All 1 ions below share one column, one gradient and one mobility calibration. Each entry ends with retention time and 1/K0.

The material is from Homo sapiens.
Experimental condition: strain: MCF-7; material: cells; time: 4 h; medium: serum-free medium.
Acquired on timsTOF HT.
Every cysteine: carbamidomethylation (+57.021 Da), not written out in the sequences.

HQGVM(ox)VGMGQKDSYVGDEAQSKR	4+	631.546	5.9	0.897